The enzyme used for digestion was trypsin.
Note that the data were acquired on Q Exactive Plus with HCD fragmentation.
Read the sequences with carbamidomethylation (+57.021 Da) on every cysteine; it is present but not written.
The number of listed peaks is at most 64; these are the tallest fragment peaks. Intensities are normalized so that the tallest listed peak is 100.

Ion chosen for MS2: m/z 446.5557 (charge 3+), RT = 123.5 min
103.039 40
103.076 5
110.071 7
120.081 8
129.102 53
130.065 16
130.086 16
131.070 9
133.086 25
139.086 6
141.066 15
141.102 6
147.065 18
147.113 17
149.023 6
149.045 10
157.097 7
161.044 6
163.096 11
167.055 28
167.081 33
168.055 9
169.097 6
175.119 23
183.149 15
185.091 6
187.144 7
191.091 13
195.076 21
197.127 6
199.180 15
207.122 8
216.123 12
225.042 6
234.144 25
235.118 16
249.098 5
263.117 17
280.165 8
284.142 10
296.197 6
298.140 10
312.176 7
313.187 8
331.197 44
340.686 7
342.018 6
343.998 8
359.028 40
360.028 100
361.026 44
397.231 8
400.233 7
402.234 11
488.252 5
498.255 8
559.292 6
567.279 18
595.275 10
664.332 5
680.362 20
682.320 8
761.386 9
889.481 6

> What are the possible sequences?
* AS[+79.9663]PIKMDLAPSK 99%

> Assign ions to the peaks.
{"129.102": "y(1)-H2O", "130.086": "y(1)-NH3", "141.066": "b(2)-H3PO4", "147.113": "y(1)", "157.097": "y(3)-H2O 2+", "234.144": "y(2)", "313.187": "y(3)-H2O", "331.197": "y(3)", "402.234": "y(4)", "761.386": "y(7)", "889.481": "y(8)"}

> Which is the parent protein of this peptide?
Microtubule-associated protein 4 (MAP4, P27816), residues 357 to 368.